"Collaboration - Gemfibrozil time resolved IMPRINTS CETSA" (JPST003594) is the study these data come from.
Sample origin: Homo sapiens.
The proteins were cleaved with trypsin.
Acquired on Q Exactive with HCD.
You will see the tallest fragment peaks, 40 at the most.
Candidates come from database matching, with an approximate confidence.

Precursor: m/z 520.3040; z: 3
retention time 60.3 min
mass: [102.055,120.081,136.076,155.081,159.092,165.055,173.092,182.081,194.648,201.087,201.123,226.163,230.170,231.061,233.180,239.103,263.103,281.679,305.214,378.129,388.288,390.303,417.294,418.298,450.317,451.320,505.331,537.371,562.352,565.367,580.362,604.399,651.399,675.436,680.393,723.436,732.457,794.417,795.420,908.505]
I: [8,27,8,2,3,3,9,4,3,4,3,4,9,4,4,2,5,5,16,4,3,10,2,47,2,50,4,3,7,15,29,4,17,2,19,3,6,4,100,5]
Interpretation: [+304.2071]-LFDDLAEK[+304.2071], 0.99
Calculated monoisotopic mass: 1557.8900 Da | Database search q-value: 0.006 | Species: Homo sapiens | Residues whose order the peaks leave open: none
Matched peaks:
- b4, 795.42
- y1, 451.32
- b1, 418.30
- y2, 580.36
- imm. F, 120.08
- b3, 680.39
- y3, 651.40
- tag ion, 305.21
- b2, 565.37
- a1, 390.30
- int AE-CO, 173.09
- imm. E, 102.06
- y2-H2O, 562.35
- y2-H2O 2+, 281.68
- int FD, 263.10
- b5, 908.51
- int AE, 201.09
- int FDD, 378.13
- y1 2+, 226.16
- int DD, 231.06
- a2, 537.37